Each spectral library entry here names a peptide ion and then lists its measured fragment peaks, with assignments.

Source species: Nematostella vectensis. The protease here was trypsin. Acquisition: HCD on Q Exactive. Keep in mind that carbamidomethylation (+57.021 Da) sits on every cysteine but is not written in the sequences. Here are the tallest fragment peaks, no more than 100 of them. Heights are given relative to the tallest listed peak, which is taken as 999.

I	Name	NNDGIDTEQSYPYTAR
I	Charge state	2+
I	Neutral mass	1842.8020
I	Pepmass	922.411
ProductMz | Relative intensity | Annotation
--- | --- | ---
129.102 | 36 | 
147.845 | 19 | 
147.946 | 14 | 
147.957 | 25 | 
167.045 | 32 | 
171.113 | 21 | int GI
175.119 | 155 | y1
184.072 | 117 | 
186.088 | 34 | 
195.040 | 63 | 
196.507 | 15 | 
201.204 | 18 | 
212.067 | 183 | b2-NH3
216.097 | 30 | int QS
226.119 | 19 | 
229.093 | 285 | b2
230.077 | 34 | int ND
238.082 | 21 | 
246.156 | 117 | y2
261.124 | 22 | int YP
262.118 | 17 | 
269.160 | 18 | 
285.084 | 17 | 
286.141 | 21 | int DGI
287.098 | 37 | int NDG
297.083 | 31 | 
299.169 | 30 | 
309.083 | 35 | 
310.066 | 41 | 
315.095 | 31 | 
326.108 | 33 | b3-H2O
327.094 | 118 | b3-NH3
344.120 | 124 | b3
347.203 | 115 | y3
363.165 | 26 | 
367.088 | 74 | 
384.114 | 180 | b4-NH3
400.181 | 22 | int NDGI
401.140 | 318 | b4
451.192 | 25 | 
452.180 | 25 | 
462.162 | 18 | 
468.215 | 26 | 
469.204 | 95 | 
486.231 | 159 | a5
497.197 | 36 | b5-NH3
507.259 | 20 | 
510.266 | 30 | y4
514.227 | 41 | b5
528.903 | 17 | 
529.260 | 32 | 
590.293 | 70 | y5-NH3
607.320 | 999 | y5
608.331 | 233 | 
612.224 | 33 | b6-NH3
626.274 | 31 | 
629.256 | 23 | b6
664.235 | 20 | 
678.242 | 22 | 
730.293 | 17 | b7
770.382 | 263 | y6
790.371 | 22 | 
824.307 | 19 | 
857.415 | 357 | y7
879.543 | 40 | 
904.423 | 24 | 
905.398 | 28 | 
967.458 | 25 | y8-H2O
968.455 | 35 | y8-NH3
985.470 | 314 | y8
1096.504 | 28 | y9-H2O
1114.511 | 254 | y9
1215.564 | 269 | y10
1312.595 | 92 | 
1313.573 | 89 | y11-NH3
1330.590 | 721 | y11
1443.686 | 74 | y12
1444.667 | 26 | 
1500.700 | 205 | y13
1615.722 | 106 | y14
Reliability: 99%

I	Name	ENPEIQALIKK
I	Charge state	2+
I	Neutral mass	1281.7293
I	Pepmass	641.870
ProductMz | Relative intensity | Annotation
--- | --- | ---
97.932 | 33 | 
97.938 | 32 | 
101.071 | 132 | immonium Q
101.108 | 32 | immonium K
102.055 | 169 | a1
110.071 | 292 | 
119.082 | 62 | 
120.081 | 379 | 
129.102 | 902 | y1-H2O
130.086 | 134 | y1-NH3
133.043 | 66 | 
136.076 | 210 | 
141.103 | 30 | 
147.113 | 380 | y1
173.128 | 301 | 
175.119 | 74 | 
181.061 | 38 | 
183.113 | 107 | 
185.165 | 76 | 
187.144 | 87 | 
199.071 | 97 | 
199.108 | 100 | 
201.123 | 264 | 
209.055 | 69 | 
215.139 | 212 | 
216.098 | 76 | a2
219.149 | 89 | 
225.099 | 33 | 
226.082 | 317 | b2-H2O
226.119 | 68 | 
227.066 | 78 | b2-NH3
227.103 | 351 | 
228.134 | 166 | 
242.150 | 76 | 
242.186 | 105 | 
243.133 | 128 | 
244.093 | 157 | b2
244.129 | 75 | 
247.143 | 29 | 
251.150 | 31 | 
254.115 | 29 | 
258.145 | 105 | 
260.197 | 83 | 
267.110 | 48 | 
270.145 | 244 | 
275.208 | 119 | y2
276.155 | 74 | 
288.156 | 73 | 
288.203 | 29 | 
312.156 | 30 | 
313.187 | 66 | int IQA
323.134 | 31 | b3-H2O
337.186 | 130 | 
340.187 | 73 | int PEI
341.218 | 63 | 
365.182 | 148 | 
388.292 | 37 | y3
413.214 | 208 | 
416.214 | 29 | 
416.288 | 74 | 
426.270 | 30 | int IQAL
432.237 | 35 | 
432.736 | 36 | 
452.178 | 78 | b4-H2O
454.262 | 36 | 
479.257 | 73 | 
495.290 | 34 | 
497.787 | 33 | 
501.378 | 32 | y4
511.326 | 31 | y9-H2O^2
520.329 | 999 | y9^2
526.297 | 123 | 
532.795 | 34 | 
539.278 | 29 | 
541.303 | 141 | 
561.620 | 109 | 
572.411 | 71 | y5
584.313 | 99 | 
584.821 | 174 | 
598.300 | 29 | 
623.388 | 380 | 
624.373 | 781 | 
632.865 | 145 | p-H2O^2
633.367 | 161 | p-H2O^2 M+1
652.364 | 73 | int PEIQAL
700.472 | 158 | y6
715.325 | 99 | 
736.395 | 90 | 
753.426 | 134 | 
813.552 | 149 | y7
841.923 | 59 | 
864.457 | 96 | 
881.477 | 100 | 
942.592 | 36 | y8
994.559 | 33 | 
1009.468 | 70 | 
1039.649 | 282 | y9
1081.611 | 122 | 
1082.587 | 37 | 
1168.627 | 71 | 
Reliability: 99%

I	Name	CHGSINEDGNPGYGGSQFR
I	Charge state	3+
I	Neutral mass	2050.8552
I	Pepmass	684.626
ProductMz | Relative intensity | Annotation
--- | --- | ---
155.082 | 273 | int PG
172.072 | 36 | int GN
172.108 | 15 | 
175.119 | 100 | y1
181.061 | 19 | 
216.098 | 128 | int SQ
226.082 | 17 | int NE-H2O
227.066 | 33 | int ED-H2O
235.071 | 46 | 
244.092 | 40 | int NE
245.077 | 15 | int ED
253.076 | 44 | 
276.064 | 16 | 
281.070 | 69 | 
287.101 | 17 | int DGN
290.150 | 98 | 
298.097 | 252 | b2
305.162 | 17 | y2-NH3
318.146 | 73 | int PGY
322.188 | 39 | y2
335.099 | 16 | 
355.119 | 79 | b3
355.233 | 16 | 
359.117 | 14 | int NED
398.130 | 19 | 
399.664 | 18 | b7^2
416.141 | 32 | int NEDG
424.140 | 49 | b4-H2O
442.150 | 102 | b4
448.664 | 15 | b8-NH3^2
450.247 | 42 | y3
457.175 | 14 | b8^2
475.723 | 29 | y9-H2O^2
484.733 | 792 | y9^2
484.805 | 18 | 
493.678 | 15 | 
520.198 | 44 | 
524.728 | 97 | 
525.238 | 56 | 
527.239 | 38 | a5
534.203 | 31 | 
537.213 | 88 | 
537.283 | 39 | y4
542.705 | 25 | b10^2
547.265 | 16 | 
555.235 | 148 | b5
584.264 | 33 | 
594.215 | 16 | 
594.300 | 221 | y5
602.725 | 48 | 
611.233 | 62 | b12-NH3^2
617.299 | 39 | 
618.301 | 50 | 
619.312 | 30 | 
619.746 | 17 | b12^2
634.300 | 18 | y6-NH3
651.321 | 999 | y6
667.275 | 42 | 
669.276 | 127 | b6
673.281 | 18 | 
678.950 | 61 | p-NH3^3
730.384 | 36 | 
731.386 | 40 | 
753.308 | 15 | 
780.315 | 15 | b7-H2O
781.292 | 36 | b7-NH3
787.326 | 39 | 
797.354 | 18 | y7-NH3
798.318 | 108 | b7
814.383 | 560 | y7
840.860 | 17 | y16-NH3^2
844.371 | 40 | 
858.450 | 16 | 
859.448 | 31 | 
869.373 | 47 | y17-NH3^2
871.405 | 590 | y8
881.409 | 41 | 
895.334 | 30 | b8-H2O
896.324 | 37 | b8-NH3
913.346 | 84 | b8
924.378 | 39 | 
942.374 | 18 | a9
945.415 | 32 | 
950.446 | 16 | y9-H2O
951.428 | 33 | y9-NH3
952.358 | 16 | b9-H2O
953.347 | 38 | b9-NH3
968.458 | 755 | y9
970.375 | 118 | b9
971.361 | 54 | 
988.505 | 22 | 
1039.388 | 52 | 
1049.379 | 36 | 
1050.365 | 31 | 
1066.401 | 70 | b10-H2O
1067.386 | 163 | b10-NH3
1084.410 | 310 | b10
1092.481 | 36 | 
1151.545 | 64 | 
1238.486 | 41 | b12
Reliability: 99%

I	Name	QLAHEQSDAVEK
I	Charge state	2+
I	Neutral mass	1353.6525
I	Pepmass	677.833
ProductMz | Relative intensity | Annotation
--- | --- | ---
97.933 | 35 | 
102.055 | 25 | immonium E
110.072 | 92 | immonium H
129.102 | 205 | y1-H2O
130.086 | 110 | y1-NH3
140.047 | 28 | 
141.455 | 23 | 
147.113 | 176 | y1
170.611 | 18 | 
196.145 | 37 | 
197.128 | 43 | 
209.104 | 40 | int AH
214.155 | 103 | a2
224.139 | 28 | b2-H2O
240.134 | 43 | 
242.150 | 32 | b2
258.145 | 150 | y2-H2O
259.923 | 20 | 
276.156 | 148 | y2
279.046 | 22 | 
295.180 | 23 | b3-H2O
313.187 | 35 | b3
338.182 | 24 | 
343.722 | 21 | 
344.532 | 20 | 
375.221 | 23 | y3
385.215 | 79 | 
405.224 | 41 | 
432.234 | 21 | b4-H2O
433.219 | 44 | b4-NH3
446.263 | 101 | y4
481.721 | 35 | b9-H2O^2
521.742 | 101 | y9^2
557.261 | 108 | y10^2
562.261 | 29 | b5-NH3
596.781 | 46 | 
660.815 | 34 | 
668.826 | 450 | p-H2O^2
669.324 | 999 | p-NH3^2
776.376 | 42 | y7
892.384 | 79 | b8-NH3
905.423 | 103 | y8
962.419 | 41 | b9-H2O
963.410 | 89 | b9-NH3
964.426 | 30 | 
980.433 | 29 | b9
1042.486 | 73 | y9
1062.488 | 47 | b10-NH3
1113.512 | 45 | y10
Reliability: 99%

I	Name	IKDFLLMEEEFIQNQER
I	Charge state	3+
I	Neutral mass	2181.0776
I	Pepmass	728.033
ProductMz | Relative intensity | Annotation
--- | --- | ---
155.118 | 95 | 
156.077 | 29 | 
159.092 | 39 | 
169.133 | 51 | 
175.119 | 159 | y1
185.092 | 56 | 
200.140 | 32 | 
201.125 | 73 | 
203.121 | 131 | 
213.088 | 38 | 
217.082 | 23 | 
217.136 | 49 | int LM-CO
226.082 | 24 | 
226.118 | 26 | 
226.154 | 27 | 
230.114 | 347 | 
233.095 | 39 | int ME-CO
233.165 | 122 | int FL-CO
233.186 | 24 | 
235.107 | 107 | 
241.082 | 53 | int EE-H2O
242.149 | 46 | int IQ
242.187 | 27 | b2
243.109 | 33 | int QN
244.165 | 161 | 
245.077 | 36 | 
245.130 | 104 | int LM
249.123 | 26 | int EF-CO
253.164 | 40 | 
259.091 | 169 | int EE
261.090 | 113 | int ME
261.160 | 93 | int FL
262.117 | 27 | 
263.105 | 39 | 
263.139 | 999 | 
274.102 | 41 | 
277.117 | 24 | int EF
287.134 | 30 | y2-NH3
302.149 | 129 | 
304.161 | 125 | y2
328.658 | 46 | y5-H2O^2
337.665 | 28 | y5^2
341.182 | 25 | 
350.172 | 225 | 
370.123 | 44 | int EEE-H2O
376.186 | 149 | int DFL
378.185 | 104 | 
388.136 | 40 | int EEE
390.131 | 40 | int MEE
409.185 | 40 | 
425.234 | 29 | 
432.220 | 152 | y3
437.221 | 38 | 
447.204 | 36 | 
465.216 | 146 | 
479.226 | 35 | 
486.266 | 27 | b4-H2O
489.271 | 131 | int DFLL
504.281 | 101 | b4
519.173 | 27 | int MEEE
529.237 | 101 | y4-NH3
532.279 | 24 | 
546.262 | 528 | y4
607.337 | 24 | 
617.363 | 139 | b5
628.340 | 106 | 
656.311 | 145 | y5-H2O
657.298 | 295 | y5-NH3
674.320 | 999 | y5
681.339 | 92 | 
685.288 | 49 | 
702.450 | 31 | a6
730.449 | 149 | b6
748.398 | 35 | 
787.404 | 548 | y6
794.383 | 26 | 
811.410 | 39 | 
861.484 | 127 | b7
917.448 | 46 | y7-NH3
934.472 | 386 | y7
941.482 | 37 | 
990.535 | 36 | b8
991.523 | 29 | 
1015.497 | 28 | 
1045.492 | 31 | 
1046.494 | 37 | y8-NH3
1063.521 | 166 | y8
1069.631 | 28 | 
1112.551 | 42 | 
1114.553 | 31 | 
1119.581 | 41 | b9
1135.538 | 53 | 
1137.625 | 40 | 
1192.556 | 127 | y9
1213.627 | 127 | 
1225.635 | 132 | 
1248.615 | 138 | b10
1282.595 | 35 | 
1321.599 | 43 | y10
1395.686 | 124 | b11
Reliability: 99%